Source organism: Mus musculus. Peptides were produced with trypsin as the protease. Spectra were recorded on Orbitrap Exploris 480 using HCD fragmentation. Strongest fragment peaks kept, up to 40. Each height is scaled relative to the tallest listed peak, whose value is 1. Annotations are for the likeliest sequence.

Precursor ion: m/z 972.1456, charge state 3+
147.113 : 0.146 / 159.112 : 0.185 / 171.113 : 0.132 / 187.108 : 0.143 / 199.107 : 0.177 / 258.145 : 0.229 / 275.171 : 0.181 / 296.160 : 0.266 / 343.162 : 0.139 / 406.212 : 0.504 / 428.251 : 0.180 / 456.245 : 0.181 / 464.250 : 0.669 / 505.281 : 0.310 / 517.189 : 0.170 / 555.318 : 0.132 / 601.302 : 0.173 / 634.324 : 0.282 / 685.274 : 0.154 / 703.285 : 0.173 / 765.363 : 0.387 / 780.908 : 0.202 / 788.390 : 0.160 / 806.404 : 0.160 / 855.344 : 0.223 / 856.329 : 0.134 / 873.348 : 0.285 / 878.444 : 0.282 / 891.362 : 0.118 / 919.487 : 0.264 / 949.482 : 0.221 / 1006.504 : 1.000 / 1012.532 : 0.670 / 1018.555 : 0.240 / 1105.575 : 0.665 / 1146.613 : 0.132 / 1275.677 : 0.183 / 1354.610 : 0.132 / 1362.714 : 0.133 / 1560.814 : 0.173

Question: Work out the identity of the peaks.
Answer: {"147.113": "y1", "159.112": "a2", "171.113": "int. GI", "187.108": "b2", "199.107": "int. TP", "258.145": "y2-NH3", "275.171": "y2", "296.160": "int. TPP", "343.162": "int. PTSG", "406.212": "y3", "456.245": "int. PTSGI", "464.250": "int. PPTPA", "505.281": "y4", "634.324": "y5", "685.274": "b7-H2O", "703.285": "b7", "765.363": "y6", "780.908": "y15++", "873.348": "b9-H2O", "878.444": "y7", "891.362": "b9", "949.482": "y8", "1006.504": "y9", "1012.532": "y20++", "1105.575": "y10", "1275.677": "y12", "1354.610": "b14", "1362.714": "y13", "1560.814": "y15"}

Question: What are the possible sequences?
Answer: SVSDGQESTPPTPAPTSGIVGALMEVMQK
Posterior probability: 99%
Could also be: -

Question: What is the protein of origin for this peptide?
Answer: Actin nucleation-promoting factor WASL (Wasl, Q91YD9), residues 445 to 473.

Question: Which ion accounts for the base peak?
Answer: The signal at m/z 1006.504 is annotated y9: the last 9 residues (GALMEVMQK), charge 1+.

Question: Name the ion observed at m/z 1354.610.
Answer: m/z 1354.610, ion b14, the first 14 residues (SVSDGQESTPPTPA), charge 1+.

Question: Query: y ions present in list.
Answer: y1, y2, y3, y4, y5, y6, y7, y8, y9, y10, y12, y13, y15 and y20.